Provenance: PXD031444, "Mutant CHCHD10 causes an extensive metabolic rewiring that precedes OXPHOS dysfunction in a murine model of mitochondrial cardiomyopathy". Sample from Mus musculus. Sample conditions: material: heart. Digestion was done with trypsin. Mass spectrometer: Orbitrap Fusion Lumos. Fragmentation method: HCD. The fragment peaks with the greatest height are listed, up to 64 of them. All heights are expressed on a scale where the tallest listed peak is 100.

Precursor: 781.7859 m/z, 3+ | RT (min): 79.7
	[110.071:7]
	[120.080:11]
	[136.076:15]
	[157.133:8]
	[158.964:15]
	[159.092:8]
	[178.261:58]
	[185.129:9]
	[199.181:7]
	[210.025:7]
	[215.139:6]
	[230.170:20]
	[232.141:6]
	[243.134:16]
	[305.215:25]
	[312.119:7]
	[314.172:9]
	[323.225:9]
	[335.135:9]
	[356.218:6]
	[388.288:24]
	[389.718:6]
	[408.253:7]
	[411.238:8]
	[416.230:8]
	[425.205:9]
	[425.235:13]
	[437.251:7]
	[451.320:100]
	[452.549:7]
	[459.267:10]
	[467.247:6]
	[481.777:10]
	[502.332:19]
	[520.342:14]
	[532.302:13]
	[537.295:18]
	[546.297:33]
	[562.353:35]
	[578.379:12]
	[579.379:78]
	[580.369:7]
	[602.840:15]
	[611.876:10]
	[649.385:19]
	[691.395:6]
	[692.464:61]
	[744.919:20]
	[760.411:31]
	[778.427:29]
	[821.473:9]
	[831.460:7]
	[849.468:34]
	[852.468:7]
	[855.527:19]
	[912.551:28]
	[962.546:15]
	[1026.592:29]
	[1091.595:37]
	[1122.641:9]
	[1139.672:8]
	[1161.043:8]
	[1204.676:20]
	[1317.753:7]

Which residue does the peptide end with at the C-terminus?
Lysine, written K.

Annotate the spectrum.
immonium Y = 136.076 | int AL-CO = 157.133 | int AL = 185.129 | int LE-CO = 215.139 | int LE = 243.134 | cleaved tag = 305.215 | int EAL = 314.172 | int NGY = 335.135 | int LEL = 356.218 | b_4^2 = 389.718 | b_5-H2O^2 = 416.230 | b_5^2 = 425.235 | y_1 = 451.320 | b_6^2 = 481.777 | b_2-H2O = 502.332 | b_2 = 520.342 | b_7-H2O^2 = 537.295 | b_7^2 = 546.297 | y_2-NH3 = 562.353 | y_2 = 579.379 | b_8^2 = 602.840 | b_3 = 649.385 | y_9^2 = 691.395 | y_3 = 692.464 | b_11^2 = 744.919 | b_4-H2O = 760.411 | b_4 = 778.427 | a_5 = 821.473 | b_5-H2O = 831.460 | b_5 = 849.468 | y_4 = 855.527 | y_5 = 912.551 | b_6 = 962.546 | y_6 = 1026.592 | b_7 = 1091.595 | y_7-NH3 = 1122.641 | y_7 = 1139.672 | b_8 = 1204.676 | b_9 = 1317.753

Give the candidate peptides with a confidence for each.
1. SK[TMTpro]EEALELINGYIQK[TMTpro] (confidence 99%)

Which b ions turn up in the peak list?
b2, b3, b4, b5, b6, b7, b8, b9 and b11.